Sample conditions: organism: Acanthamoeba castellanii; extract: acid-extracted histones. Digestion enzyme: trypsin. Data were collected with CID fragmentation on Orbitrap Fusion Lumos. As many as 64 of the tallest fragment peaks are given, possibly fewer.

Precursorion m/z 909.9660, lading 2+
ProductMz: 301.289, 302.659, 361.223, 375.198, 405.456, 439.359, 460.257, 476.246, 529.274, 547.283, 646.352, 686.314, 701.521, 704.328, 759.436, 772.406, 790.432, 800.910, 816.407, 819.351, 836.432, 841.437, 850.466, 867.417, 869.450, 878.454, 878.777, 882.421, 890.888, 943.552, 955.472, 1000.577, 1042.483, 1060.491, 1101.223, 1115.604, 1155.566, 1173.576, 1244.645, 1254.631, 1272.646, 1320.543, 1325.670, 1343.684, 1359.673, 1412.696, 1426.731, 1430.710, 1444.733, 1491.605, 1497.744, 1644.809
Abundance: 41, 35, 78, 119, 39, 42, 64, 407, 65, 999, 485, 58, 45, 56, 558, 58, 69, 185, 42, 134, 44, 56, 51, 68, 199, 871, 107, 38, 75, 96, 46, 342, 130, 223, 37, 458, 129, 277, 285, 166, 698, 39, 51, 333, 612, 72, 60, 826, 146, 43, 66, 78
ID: FAGIADEDGK(+56.03)LVATAER [likely, 80%]; other [unlikely, 20%]
Measured neutral mass: 1817.917 Da
Peak labels: 375.198 = y3; 476.246 = y4; 547.283 = y5; 646.352 = y6; 759.436 = y7; 943.552 = y8; 1000.577 = y9; 1115.604 = y10; 1244.645 = y11; 1359.673 = y12; 1430.710 = y13; 772.406 = y14^2; 800.910 = y15^2; 836.432 = y16^2; 460.257 = b5; 704.328 = b7; 819.351 = b8; 1060.491 = b10; 1173.576 = b11; 1272.646 = b12; 1343.684 = b13; 1444.733 = b14; 1644.809 = b16; 529.274 = y5-H2O; 1412.696 = y13-H2O; 686.314 = b7-H2O; 1042.483 = b10-H2O; 1155.566 = b11-H2O; 1254.631 = b12-H2O; 1325.670 = b13-H2O; 1426.731 = b14-H2O; 1497.744 = b15-H2O